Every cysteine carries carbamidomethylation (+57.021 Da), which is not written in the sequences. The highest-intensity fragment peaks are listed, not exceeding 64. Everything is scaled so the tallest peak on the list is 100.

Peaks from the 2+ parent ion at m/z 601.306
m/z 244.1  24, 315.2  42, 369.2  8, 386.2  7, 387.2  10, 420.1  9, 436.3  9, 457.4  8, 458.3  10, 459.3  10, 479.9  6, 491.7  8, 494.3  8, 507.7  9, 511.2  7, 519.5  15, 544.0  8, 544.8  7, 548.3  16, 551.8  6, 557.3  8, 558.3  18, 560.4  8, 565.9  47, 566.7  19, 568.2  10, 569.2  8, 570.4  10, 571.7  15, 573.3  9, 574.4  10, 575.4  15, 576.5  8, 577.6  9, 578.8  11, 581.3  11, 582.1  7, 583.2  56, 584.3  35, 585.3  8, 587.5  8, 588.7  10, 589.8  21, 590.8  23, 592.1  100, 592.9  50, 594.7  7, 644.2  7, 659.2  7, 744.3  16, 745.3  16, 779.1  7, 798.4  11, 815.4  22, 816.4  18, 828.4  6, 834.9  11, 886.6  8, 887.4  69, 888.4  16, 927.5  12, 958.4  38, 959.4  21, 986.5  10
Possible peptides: {"[+42.0106]-ATTAADATAAAPK": "high"}
Modified residues: acetylation on the N-terminus
Intensity explained: 43%
Cleavages seen: 10 of 12
Measured neutral mass: 1200.597 Da
Order taken from the database: A1-T2, P12-K13
Peak assignments: y2 at 244.1; y3 at 315.2; y4 at 386.2; y5 at 457.4; y6 at 558.3; y8 at 744.3; y9 at 815.4; y10 at 886.6; y11²⁺ at 494.3; b4 at 387.2; b5 at 458.3; b6 at 573.3; b7 at 644.2; b8 at 745.3; b10 at 887.4; b11 at 958.4; b9-H2O or y9-NH3 at 798.4; prec-H2O²⁺ at 592.1; b10 isotope at 888.4; b11 isotope at 959.4

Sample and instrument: The proteins had been digested by trypsin. For these spectra the fragmentation method was CID. Low-resolution MS/MS; allow 0.5 m/z on fragment masses.